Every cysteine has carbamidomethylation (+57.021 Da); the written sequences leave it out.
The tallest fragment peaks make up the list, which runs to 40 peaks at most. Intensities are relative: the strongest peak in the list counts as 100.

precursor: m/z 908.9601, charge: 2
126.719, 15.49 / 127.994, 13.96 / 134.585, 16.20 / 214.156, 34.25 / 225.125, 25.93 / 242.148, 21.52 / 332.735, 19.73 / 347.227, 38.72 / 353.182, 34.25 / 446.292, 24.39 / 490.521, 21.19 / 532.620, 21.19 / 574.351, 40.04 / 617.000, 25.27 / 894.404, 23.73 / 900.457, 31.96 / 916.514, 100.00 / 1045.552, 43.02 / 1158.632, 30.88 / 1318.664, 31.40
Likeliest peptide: QLQECLEDVQQVSLK (confident, 99%)
Molecular formula: C76H129N21O28S
Theoretical neutral mass: 1815.9037 Da
Intensity explained: 74%
Backbone bonds with an ion: 8 of 14
Measured neutral mass: 1815.906 Da
Residues whose order the peaks leave open: Q1-L2, Q3-E4, D8-Q10, S13-K15
Fragment matches: 347.227 (y3), 446.292 (y4), 574.351 (y5), 916.514 (y8), 1045.552 (y9), 1158.632 (y10), 1318.664 (y11), 242.148 (b2), 225.125 (b2-NH3), 353.182 (b3-NH3), 214.156 (a2), 900.457 (p-NH3 2+)

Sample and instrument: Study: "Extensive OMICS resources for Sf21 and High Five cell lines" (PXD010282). Organisms in this study: Spodoptera frugiperda and Trichoplusia ni. The proteins underwent trypsin digestion. These are deconvoluted peaks, so an ion of higher charge, the precursor included, can appear at its 1+ m/z.